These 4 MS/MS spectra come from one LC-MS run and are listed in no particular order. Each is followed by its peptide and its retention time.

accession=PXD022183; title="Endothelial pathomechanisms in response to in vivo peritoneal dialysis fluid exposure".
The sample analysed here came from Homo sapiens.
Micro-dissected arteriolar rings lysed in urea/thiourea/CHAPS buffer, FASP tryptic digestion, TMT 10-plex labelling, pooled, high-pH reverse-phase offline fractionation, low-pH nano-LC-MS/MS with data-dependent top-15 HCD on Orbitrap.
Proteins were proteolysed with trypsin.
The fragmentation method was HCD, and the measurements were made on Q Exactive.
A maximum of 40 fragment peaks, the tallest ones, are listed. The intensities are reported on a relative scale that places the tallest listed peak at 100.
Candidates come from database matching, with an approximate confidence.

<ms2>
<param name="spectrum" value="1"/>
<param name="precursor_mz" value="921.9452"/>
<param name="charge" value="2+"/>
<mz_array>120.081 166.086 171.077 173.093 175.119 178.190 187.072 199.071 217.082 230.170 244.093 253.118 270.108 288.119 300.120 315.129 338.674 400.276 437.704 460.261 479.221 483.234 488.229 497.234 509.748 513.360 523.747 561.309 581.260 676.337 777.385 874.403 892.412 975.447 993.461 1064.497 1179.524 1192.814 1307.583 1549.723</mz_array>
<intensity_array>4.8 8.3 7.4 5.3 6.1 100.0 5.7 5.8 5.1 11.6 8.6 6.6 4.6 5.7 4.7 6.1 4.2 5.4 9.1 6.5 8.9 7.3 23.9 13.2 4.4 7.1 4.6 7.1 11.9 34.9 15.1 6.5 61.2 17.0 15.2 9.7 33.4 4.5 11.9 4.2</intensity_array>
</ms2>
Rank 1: [+229.1629]-ETTDTDTADQVIASF
Chance of being right: 99%
Annotation: b6 (892.41), b4 (676.34), b9 (1179.52), b7-H2O (975.45), b7 (993.46), b5 (777.39), b10 (1307.58), cleaved tag (230.17), b8 (1064.50), int. DQ (244.09), y1 (166.09), b3 (561.31), y2 (253.12), b2 (460.26), b6-H2O (874.40), int. ADQ (315.13), int. TD-H2O (199.07), int. AD (187.07), int. DTA (288.12), int. TA (173.09), int. TD (217.08), imm. F (120.08), int. DTA-H2O (270.11)
tR = 92.6 min

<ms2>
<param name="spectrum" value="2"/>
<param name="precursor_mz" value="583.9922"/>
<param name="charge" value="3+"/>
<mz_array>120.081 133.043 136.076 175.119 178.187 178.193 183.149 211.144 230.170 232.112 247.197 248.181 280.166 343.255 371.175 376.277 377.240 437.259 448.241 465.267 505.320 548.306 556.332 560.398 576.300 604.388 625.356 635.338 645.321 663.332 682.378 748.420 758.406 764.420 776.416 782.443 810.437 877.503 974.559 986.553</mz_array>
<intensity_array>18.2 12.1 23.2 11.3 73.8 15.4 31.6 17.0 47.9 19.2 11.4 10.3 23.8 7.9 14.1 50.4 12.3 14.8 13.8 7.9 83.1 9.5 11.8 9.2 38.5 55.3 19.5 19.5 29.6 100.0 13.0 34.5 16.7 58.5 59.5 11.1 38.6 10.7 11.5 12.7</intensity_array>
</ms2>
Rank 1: [+229.1629]-W[+31.9898]QSIPLC[+57.0215]VEK[+229.1629]
Chance of being right: 90%
Annotation: b3 (663.33), y2 (505.32), b4 (776.42), y4 (764.42), y3 (604.39), y1 (376.28), cleaved tag (230.17), b2 (576.30), a4 (748.42), int. IP-CO (183.15), b3-H2O (645.32), a3 (635.34), int. IP (211.14), b4-H2O (758.41), int. PLC[+57.0215] (371.18), b1 (448.24), b6 (986.55), imm. C(cam) (133.04), y6 (974.56), y5 (877.50), a2 (548.31)
tR = 87.3 min

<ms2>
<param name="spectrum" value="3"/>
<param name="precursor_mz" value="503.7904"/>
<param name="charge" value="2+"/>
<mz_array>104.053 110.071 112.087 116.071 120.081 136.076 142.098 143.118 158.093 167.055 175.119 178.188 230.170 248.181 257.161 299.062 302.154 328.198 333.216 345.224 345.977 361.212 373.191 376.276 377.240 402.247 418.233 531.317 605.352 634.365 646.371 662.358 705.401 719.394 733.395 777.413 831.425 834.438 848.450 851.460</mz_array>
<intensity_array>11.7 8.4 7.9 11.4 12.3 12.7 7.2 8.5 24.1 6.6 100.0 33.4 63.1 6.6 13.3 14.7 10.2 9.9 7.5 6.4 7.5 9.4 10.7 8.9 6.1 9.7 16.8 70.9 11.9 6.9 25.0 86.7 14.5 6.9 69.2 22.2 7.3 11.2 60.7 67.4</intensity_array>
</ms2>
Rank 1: [+229.1629]-MGLMAVR
Chance of being right: 99%
Annotation: y1 (175.12), b4 (662.36), b3 (531.32), b5 (733.40), cleaved tag (230.17), y6 (646.37), y1-NH3 (158.09), b2 (418.23), a5 (705.40), y2-NH3 (257.16), imm. M (104.05), int. GLMA (373.19), int. GLM (302.15), y3-NH3 (328.20), b1 (361.21), imm. R-NH3 (112.09), a1 (333.22), a4 (634.37), y3 (345.22)
tR = 72.7 min

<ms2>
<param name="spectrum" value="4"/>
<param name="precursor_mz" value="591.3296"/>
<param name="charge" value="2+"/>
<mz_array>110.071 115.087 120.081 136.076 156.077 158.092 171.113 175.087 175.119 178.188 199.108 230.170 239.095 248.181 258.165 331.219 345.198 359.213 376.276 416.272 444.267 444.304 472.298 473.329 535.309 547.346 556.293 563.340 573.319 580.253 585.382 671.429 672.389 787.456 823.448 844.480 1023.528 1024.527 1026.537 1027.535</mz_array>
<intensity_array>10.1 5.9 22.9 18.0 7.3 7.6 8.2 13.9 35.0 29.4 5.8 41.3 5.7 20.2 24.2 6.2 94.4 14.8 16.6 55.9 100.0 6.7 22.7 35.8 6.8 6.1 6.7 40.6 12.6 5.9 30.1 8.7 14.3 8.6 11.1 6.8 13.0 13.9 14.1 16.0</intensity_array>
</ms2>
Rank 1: [+229.1629]-ELLW[+15.9949]GYR
Chance of being right: 90%
Annotation: cleaved tag (230.17), y1 (175.12), b3 (585.38), b2 (472.30), imm. Y (136.08), b1 (359.21), y6 (823.45), b4 (787.46), y1-NH3 (158.09), b5 (844.48), a2 (444.30), a1 (331.22), y4-NH3 (580.25)
tR = 80.1 min